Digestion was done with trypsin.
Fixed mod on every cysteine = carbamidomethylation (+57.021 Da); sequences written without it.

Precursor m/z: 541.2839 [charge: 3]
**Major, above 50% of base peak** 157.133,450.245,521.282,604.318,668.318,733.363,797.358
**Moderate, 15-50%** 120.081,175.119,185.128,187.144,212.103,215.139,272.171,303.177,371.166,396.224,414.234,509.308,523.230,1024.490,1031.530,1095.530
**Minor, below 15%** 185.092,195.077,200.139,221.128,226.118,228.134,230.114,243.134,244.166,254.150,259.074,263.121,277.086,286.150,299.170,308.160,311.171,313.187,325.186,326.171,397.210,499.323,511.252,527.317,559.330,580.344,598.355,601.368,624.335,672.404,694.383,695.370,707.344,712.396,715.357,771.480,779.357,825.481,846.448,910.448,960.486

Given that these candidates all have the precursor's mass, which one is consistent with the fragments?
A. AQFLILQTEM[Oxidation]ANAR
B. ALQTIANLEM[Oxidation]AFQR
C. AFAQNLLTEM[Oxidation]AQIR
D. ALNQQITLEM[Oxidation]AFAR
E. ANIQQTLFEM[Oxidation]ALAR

The answer is B.

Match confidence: very strong
Labelled peaks:
120.081	imm. F
157.133	a2
175.119	y1
185.128	b2
187.144	int TI-28
200.139	int NL-28
212.103	int QT-18
215.139	int TI
228.134	int NL
230.114	int QT
243.134	int LE
259.074	int EM[Oxidation]-18
277.086	int EM[Oxidation]
286.150	y2-17
299.170	int IAN
303.177	y2
313.187	b3
396.224	b4-18
397.210	b4-17
414.234	b4
450.245	y3
499.323	a5
509.308	b5-18
521.282	y4
527.317	b5
580.344	b6-18
598.355	b6
604.318	y5-64
668.318	y5
694.383	b7-18
695.370	b7-17
712.396	b7
733.363	y6-64
779.357	y6-18
797.358	y6
825.481	b8
846.448	y7-64
910.448	y7
960.486	y8-64
1024.490	y8
1031.530	y9-64
1095.530	y9